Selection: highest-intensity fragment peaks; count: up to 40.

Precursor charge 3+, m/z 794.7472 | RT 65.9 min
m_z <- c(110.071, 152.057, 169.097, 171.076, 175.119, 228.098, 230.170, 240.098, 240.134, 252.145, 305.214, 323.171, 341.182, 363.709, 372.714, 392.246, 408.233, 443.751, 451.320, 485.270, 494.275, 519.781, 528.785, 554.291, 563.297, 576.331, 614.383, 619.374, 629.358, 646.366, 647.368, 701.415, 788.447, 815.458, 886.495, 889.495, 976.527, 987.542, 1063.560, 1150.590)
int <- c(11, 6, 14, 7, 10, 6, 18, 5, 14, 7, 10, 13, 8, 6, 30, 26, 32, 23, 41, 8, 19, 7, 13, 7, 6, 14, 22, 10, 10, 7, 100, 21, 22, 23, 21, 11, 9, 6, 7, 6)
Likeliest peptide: [TMTpro]-SPSAPAATSSASSSTSSYK[TMTpro] [confident]
PTMs: a TMTpro tag on the N-terminus and a TMTpro tag on K19; Chemical formula: C88[13C]14H166N22[15N]4O38; Calculated mass: 2381.2207 Da; From protein: Leucine-rich repeat-containing protein 41 (LRRC41, Q15345); Protein positions: 357-375; Species: Homo sapiens; Neutral mass: 2381.220 Da; Order taken from the database: P2-S3, P5-A6, S9-A11
Explained peaks: y1 +K[TMTpro] 451.320, y2 +Y 614.383, y3 +S 701.415, y4 +S 788.447, y5 +T 889.495, y6 +S 976.527, y7 +S 1063.560, y8 +S 1150.590, b1 +[TMTpro]-S 392.246, b3 +PS 576.331, b4 +A 647.368, b6 +PA 815.458, b7 +A 886.495, b8 +T 987.542, b4-H2O 629.358, a4 619.374, internal AP 169.097, internal APA 240.134, internal PAAT 341.182, cleaved tag 305.214

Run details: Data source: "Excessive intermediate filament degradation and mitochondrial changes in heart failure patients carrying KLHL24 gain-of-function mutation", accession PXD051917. Species sampled: Homo sapiens. Digestion enzyme: trypsin. Spectra were recorded on Orbitrap Exploris 480 using HCD fragmentation.